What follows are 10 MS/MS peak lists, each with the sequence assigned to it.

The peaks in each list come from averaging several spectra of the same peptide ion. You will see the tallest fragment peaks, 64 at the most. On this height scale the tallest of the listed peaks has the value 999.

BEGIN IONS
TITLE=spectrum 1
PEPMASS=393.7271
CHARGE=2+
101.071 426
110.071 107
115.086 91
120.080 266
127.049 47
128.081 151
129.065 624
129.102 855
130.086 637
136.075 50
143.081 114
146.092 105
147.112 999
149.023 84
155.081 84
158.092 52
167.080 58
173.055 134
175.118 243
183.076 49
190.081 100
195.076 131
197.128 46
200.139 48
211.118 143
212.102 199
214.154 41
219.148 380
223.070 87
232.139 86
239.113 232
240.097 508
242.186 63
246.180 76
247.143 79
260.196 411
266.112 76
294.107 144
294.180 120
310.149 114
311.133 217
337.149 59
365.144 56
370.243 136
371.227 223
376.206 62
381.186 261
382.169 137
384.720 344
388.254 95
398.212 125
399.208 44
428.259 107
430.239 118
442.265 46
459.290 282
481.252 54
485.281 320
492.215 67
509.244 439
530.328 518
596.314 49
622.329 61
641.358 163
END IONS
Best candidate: QQAAQLK, confident, 99%
Annotated peaks:
147.112 y1
260.196 y2
388.254 y3
459.290 y4
530.328 y5
129.102 y1-H2O
130.086 y1-NH3
242.186 y2-H2O
370.243 y3-H2O
371.227 y3-NH3
442.265 y4-NH3
641.358 y6-NH3
239.113 b2-H2O
240.097 b2-NH3
310.149 b3-H2O
311.133 b3-NH3
381.186 b4-H2O
382.169 b4-NH3
509.244 b5-H2O
622.329 b6-H2O
101.071 a1
384.720 p-H2O^2+
115.086 int AA-CO
143.081 int AA

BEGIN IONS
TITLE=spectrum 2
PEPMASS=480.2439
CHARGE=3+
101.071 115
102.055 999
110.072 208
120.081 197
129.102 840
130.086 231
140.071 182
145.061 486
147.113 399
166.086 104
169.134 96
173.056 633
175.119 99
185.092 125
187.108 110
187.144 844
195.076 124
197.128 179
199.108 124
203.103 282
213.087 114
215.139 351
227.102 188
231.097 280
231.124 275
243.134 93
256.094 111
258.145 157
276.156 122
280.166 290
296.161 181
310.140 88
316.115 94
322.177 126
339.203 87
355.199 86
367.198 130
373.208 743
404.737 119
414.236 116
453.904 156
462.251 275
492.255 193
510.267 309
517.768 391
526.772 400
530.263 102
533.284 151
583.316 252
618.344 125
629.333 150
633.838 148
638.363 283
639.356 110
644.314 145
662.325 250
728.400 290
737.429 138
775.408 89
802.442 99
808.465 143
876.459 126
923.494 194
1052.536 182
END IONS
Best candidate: [Carbamyl]-ETLEDAVKHPEK, confident, 99%
Annotated peaks:
147.113 y1
276.156 y2
373.208 y3
187.108 y3^2+
510.267 y4
638.363 y5
737.429 y6
808.465 y7
404.737 y7^2+
923.494 y8
462.251 y8^2+
1052.536 y9
526.772 y9^2+
583.316 y10^2+
633.838 y11^2+
173.056 b1
129.102 y1-H2O
130.086 y1-NH3
258.145 y2-H2O
355.199 y3-H2O
492.255 y4-H2O
517.768 y9-H2O^2+
256.094 b2-H2O
145.061 a1
187.144 int TL-CO
197.128 int TL-H2O
199.108 int PE-CO
215.139 int TL
227.102 int PE
243.134 int LE
316.115 int EDA
414.236 int DAVK
102.055 E immonium
110.072 H immonium
639.356 y5 13C

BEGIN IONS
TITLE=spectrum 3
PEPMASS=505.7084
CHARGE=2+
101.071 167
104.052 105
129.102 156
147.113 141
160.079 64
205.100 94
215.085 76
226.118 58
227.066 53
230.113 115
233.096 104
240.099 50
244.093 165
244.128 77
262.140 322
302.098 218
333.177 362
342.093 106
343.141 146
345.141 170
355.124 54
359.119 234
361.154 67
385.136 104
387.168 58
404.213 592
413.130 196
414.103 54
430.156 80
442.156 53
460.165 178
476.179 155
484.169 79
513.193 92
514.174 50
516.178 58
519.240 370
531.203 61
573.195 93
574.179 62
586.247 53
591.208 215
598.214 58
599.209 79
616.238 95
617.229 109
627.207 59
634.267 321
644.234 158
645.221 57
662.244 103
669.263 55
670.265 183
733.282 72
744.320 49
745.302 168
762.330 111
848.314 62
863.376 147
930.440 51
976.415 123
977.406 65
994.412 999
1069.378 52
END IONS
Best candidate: M[Oxidation]TQDDAADK, confident, 99%
Annotated peaks:
147.113 y1
262.140 y2
333.177 y3
404.213 y4
519.240 y5
634.267 y6
762.330 y7
863.376 y8
129.102 y1-H2O
244.128 y2-H2O
744.320 y7-H2O
745.302 y7-NH3
302.098 int DDA
345.141 int TQD
359.119 int QDD
430.156 int QDDA
460.165 int TQDD
101.071 Q immonium
104.052 M immonium

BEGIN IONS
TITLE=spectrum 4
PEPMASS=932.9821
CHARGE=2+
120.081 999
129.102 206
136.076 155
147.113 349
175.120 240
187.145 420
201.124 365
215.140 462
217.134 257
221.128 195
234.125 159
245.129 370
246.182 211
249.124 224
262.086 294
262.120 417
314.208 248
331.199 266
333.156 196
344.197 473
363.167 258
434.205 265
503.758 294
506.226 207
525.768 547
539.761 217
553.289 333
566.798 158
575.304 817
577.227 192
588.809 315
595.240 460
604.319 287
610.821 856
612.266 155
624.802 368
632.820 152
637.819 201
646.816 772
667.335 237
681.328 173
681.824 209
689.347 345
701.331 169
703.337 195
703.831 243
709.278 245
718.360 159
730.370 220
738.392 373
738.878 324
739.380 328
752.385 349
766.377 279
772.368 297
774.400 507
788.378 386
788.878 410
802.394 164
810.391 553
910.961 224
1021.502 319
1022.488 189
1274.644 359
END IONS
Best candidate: ITFNAPTVPVVNNVDVK plus a potassium ion in place of a proton (+37.956 Da), site not determined, fairly confident, 90%
Annotated peaks:
147.113 y1
246.182 y2
1021.502 y9
752.385 y14^2+
215.140 b2
129.102 y1-H2O
344.197 b3-H2O
187.145 a2
333.156 int FNA
363.167 int TFN
434.205 int TFNA
120.081 F immonium

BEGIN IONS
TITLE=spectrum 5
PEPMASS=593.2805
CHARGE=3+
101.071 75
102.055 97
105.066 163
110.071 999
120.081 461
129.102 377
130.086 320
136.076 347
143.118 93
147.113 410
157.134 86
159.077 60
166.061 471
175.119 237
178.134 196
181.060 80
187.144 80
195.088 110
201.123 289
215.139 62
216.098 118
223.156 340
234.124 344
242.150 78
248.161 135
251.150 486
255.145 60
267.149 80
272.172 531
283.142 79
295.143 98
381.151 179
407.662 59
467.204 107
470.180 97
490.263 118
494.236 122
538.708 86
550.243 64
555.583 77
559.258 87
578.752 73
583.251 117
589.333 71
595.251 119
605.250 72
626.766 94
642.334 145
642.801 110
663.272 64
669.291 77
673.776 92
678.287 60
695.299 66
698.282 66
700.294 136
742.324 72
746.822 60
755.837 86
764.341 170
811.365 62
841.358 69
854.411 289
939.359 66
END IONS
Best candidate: LHGGEPANFLDVGGGATK + a potassium ion in place of a proton (+37.956 Da) (site open), fairly confident, 90%
Annotated peaks:
147.113 y1
248.161 y2
490.263 y6
589.333 y7
742.324 y8
642.801 y13^2+
764.341 y16^2+
555.583 y17^3+
251.150 b2
494.236 b5
595.251 b11^2+
129.102 y1-H2O
130.086 y1-NH3
550.243 y11-NH3^2+
755.837 y16-NH3^2+
223.156 a2
283.142 int PAN
381.151 int HGGE
102.055 E immonium
110.071 H immonium
120.081 F immonium

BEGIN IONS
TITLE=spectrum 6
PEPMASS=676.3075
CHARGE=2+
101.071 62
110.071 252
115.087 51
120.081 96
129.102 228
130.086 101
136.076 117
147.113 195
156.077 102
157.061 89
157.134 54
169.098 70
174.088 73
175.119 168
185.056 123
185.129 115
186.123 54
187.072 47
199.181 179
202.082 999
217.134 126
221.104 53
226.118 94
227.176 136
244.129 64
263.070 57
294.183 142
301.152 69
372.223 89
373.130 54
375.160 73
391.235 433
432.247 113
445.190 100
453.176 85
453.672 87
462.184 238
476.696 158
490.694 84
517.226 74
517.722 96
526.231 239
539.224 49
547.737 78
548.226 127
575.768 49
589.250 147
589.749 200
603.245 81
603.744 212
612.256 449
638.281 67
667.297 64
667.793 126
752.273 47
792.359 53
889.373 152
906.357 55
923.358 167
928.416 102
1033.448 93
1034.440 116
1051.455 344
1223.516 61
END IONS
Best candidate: SNVPALEAC[Carbamidomethyl]PQK + a potassium ion in place of a proton (+37.956 Da) (site open), fairly confident, 90%
Annotated peaks:
147.113 y1
372.223 y3
1051.455 y9
526.231 y9^2+
575.768 y10^2+
202.082 b2
301.152 b3
129.102 y1-H2O
130.086 y1-NH3
752.273 y6-H2O
1033.448 y9-H2O
1034.440 y9-NH3
517.226 y9-H2O^2+
517.722 y9-NH3^2+
185.056 b2-NH3
174.088 a2
667.297 p-H2O^2+
667.793 p-NH3^2+
101.071 Q immonium

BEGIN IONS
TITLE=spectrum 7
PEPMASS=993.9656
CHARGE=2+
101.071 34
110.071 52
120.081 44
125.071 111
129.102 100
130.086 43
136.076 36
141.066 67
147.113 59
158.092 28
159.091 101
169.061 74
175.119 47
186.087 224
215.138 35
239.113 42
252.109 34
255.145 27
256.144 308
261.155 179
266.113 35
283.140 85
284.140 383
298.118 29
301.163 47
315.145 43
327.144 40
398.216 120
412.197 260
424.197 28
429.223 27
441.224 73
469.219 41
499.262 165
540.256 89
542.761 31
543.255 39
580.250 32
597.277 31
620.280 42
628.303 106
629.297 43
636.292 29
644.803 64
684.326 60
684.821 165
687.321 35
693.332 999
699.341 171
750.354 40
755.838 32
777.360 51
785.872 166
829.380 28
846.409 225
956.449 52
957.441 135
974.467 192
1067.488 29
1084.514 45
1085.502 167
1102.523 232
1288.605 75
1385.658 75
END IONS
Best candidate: QC[Carbamidomethyl]KANPWQQFAETHNK, confident, 99%
Annotated peaks:
147.113 y1
261.155 y2
398.216 y3
499.262 y4
628.303 y5
846.409 y7
974.467 y8
1102.523 y9
1385.658 y11
693.332 y11^2+
750.354 y12^2+
785.872 y13^2+
644.803 b10^2+
129.102 y1-H2O
130.086 y1-NH3
829.380 y7-NH3
956.449 y8-H2O
957.441 y8-NH3
1084.514 y9-H2O
1085.502 y9-NH3
542.761 y9-H2O^2+
543.255 y9-NH3^2+
684.326 y11-H2O^2+
684.821 y11-NH3^2+
777.360 y13-NH3^2+
101.071 a1
158.092 int AN-CO
186.087 int AN
239.113 int TH
252.109 int HN
256.144 int PW-CO
283.140 int ANP
284.140 int PW
315.145 int WQ
412.197 int PWQ
469.219 int ANPW
540.256 int PWQQ
687.321 int PWQQF
110.071 H immonium
120.081 F immonium
159.091 W immonium
629.297 y5 13C

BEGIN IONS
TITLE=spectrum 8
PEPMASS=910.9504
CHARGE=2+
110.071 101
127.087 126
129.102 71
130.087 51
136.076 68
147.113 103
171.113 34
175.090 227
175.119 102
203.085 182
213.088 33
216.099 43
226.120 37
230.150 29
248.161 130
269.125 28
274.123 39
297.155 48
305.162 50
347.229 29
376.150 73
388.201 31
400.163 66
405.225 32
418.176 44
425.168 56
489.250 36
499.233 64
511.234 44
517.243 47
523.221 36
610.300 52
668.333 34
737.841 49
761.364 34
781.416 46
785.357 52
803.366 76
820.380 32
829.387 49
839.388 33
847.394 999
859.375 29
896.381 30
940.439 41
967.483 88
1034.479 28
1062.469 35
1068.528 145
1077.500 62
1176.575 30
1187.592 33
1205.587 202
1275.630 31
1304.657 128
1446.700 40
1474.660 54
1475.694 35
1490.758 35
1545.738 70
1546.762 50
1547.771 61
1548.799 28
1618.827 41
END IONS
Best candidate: AMAGSVVHTGEIGAGNVTK and a sodium ion in place of a proton (+21.982 Da), position not fixed by the fragments, confident, 99%
Annotated peaks:
147.113 y1
248.161 y2
347.229 y3
967.483 y10
1068.528 y11
1205.587 y12
1304.657 y13
1490.758 y15
1547.771 y16
1618.827 y17
203.085 b2
274.123 b3
418.176 b5
517.243 b6
1062.469 b11
1474.660 b16
737.841 b16^2+
129.102 y1-H2O
130.087 y1-NH3
230.150 y2-H2O
400.163 b5-H2O
499.233 b6-H2O
829.387 b18-NH3^2+
175.090 a2
489.250 a6
1034.479 a11
171.113 int IG
216.099 int AGS
110.071 H immonium
1548.799 y16 13C

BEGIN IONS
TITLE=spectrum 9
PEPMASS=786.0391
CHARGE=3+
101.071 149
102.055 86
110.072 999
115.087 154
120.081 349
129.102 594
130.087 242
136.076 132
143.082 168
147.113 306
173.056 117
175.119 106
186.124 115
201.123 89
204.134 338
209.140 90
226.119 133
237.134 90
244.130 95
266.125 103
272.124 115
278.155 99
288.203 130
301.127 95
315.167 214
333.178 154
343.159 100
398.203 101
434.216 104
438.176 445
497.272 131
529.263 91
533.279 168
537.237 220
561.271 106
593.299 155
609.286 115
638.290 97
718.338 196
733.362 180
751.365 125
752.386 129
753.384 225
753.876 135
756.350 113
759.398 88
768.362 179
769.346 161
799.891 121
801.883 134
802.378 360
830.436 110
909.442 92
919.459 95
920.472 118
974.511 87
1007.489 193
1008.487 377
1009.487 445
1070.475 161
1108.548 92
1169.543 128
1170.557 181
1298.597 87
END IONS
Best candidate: [Methylthio]-EQHVTIPAHQVNAEFFEEGK, fairly confident, 90%
Annotated peaks:
147.113 y1
204.134 y2
333.178 y3
609.286 y5
756.350 y6
1070.475 y9
1169.543 y10
801.883 y14^2+
129.102 y1-H2O
130.087 y1-NH3
186.124 y2-H2O
315.167 y3-H2O
1170.557 b10-NH3
434.216 int PAHQ
533.279 int PAHQV
101.071 Q immonium
102.055 E immonium
110.072 H immonium
120.081 F immonium

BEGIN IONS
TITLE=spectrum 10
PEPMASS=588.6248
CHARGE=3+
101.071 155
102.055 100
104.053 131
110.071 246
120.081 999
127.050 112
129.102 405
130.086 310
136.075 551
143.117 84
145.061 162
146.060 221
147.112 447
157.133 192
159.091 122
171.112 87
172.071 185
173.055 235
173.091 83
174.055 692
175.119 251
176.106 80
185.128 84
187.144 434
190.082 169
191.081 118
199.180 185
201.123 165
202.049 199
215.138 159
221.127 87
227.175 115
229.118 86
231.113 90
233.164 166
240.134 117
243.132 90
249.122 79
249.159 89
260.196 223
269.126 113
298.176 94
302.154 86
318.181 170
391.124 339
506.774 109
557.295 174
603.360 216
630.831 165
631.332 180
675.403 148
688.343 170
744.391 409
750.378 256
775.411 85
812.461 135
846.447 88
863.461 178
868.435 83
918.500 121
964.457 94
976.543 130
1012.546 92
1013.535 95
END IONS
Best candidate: DGW[Dioxidation]LFTAEHTQSVLK, confident, 99%
Annotated peaks:
147.112 y1
260.196 y2
675.403 y6
812.461 y7
1012.546 y9
506.774 y9^2+
557.295 y10^2+
630.831 y11^2+
173.055 b2
391.124 b3
129.102 y1-H2O
130.086 y1-NH3
215.138 y4-NH3^2+
145.061 a2
101.071 Q immonium
102.055 E immonium
110.071 H immonium
120.081 F immonium
159.091 W immonium
631.332 y11^2+ 13C
1013.535 y9 13C

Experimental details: The sample was obtained from Escherichia coli. Tandem mass spectra were obtained by HCD.